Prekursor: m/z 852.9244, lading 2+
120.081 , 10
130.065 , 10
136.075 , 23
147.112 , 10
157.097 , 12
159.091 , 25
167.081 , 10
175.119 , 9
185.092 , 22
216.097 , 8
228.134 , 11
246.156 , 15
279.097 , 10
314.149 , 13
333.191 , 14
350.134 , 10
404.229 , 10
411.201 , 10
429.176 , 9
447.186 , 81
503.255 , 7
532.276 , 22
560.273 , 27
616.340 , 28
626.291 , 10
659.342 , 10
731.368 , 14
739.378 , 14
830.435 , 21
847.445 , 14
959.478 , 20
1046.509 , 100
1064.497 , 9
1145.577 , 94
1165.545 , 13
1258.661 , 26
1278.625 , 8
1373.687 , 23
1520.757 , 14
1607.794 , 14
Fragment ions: y1 +R (175.119); y2 +A (246.156); y4 +QE (503.255); y5 +L (616.340); y6 +D (731.368); y7 +V (830.435); y8 +E (959.478); y9 +S (1046.509); y10 +V (1145.577); y11 +I (1258.661); y12 +D (1373.687); y13 +F (1520.757); y14 +S (1607.794); b2 +PS (185.092); b4 +FD (447.186); b5 +I (560.273); b6 +V (659.342); b2-H2O (167.081); b3-H2O (314.149); b4-H2O (429.176); a2 (157.097); a5 (532.276); int(SFD) (350.134); immonium F (120.081)
Match: PSFDIVSEVDLQEAR (0.99)
Monoisotopic mass: 1703.8366 Da
Mass error: -1.4 ppm
Matched intensity: 75%
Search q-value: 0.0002
Neutral mass: 1703.834 Da

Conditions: The peptides result from digestion with trypsin. Fragmentation: HCD; instrument: Q Exactive HF.